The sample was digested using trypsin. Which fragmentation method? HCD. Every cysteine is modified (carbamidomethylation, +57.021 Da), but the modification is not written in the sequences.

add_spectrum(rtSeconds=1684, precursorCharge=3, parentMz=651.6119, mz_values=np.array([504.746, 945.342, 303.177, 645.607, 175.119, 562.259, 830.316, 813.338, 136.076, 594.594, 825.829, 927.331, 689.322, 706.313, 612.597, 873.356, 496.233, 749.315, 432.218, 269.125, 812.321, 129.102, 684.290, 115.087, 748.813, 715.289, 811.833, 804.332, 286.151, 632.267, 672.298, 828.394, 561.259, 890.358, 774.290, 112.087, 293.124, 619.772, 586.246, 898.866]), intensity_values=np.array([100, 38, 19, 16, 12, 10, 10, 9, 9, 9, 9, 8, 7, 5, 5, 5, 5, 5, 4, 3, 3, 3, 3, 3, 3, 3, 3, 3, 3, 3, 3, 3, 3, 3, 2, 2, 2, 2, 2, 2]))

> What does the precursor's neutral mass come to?
It comes to 1951.814 Da, via (m/z − 1.00728) × 3.

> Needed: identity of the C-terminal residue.
R, arginine.

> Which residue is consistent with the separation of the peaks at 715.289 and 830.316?
With a residue mass of 115.027, aspartate (D) matches the gap of 115.027.

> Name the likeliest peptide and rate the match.
(+42.01)-EREEEDDYRQEEQR (almost certain, 99%)

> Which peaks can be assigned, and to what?
y1: 175.119
y2: 303.177
y3: 432.218
y4: 561.259
y5: 689.322
y7^2+: 504.746
y8^2+: 562.259
y9^2+: 619.772
y10^2+: 684.290
y11^2+: 748.813
y12^2+: 813.338
y13^3+: 594.594
b4: 586.246
b5: 715.289
b6: 830.316
b7: 945.342
b12^2+: 825.829
y2-NH3: 286.151
y5-NH3: 672.298
y6-NH3: 828.394
y7-NH3^2+: 496.233
y12-H2O^2+: 804.332
b7-H2O: 927.331
precursor-H2O^3+: 645.607
R-NH3 immonium: 112.087
Y immonium: 136.076
y11^2+ isotope: 749.315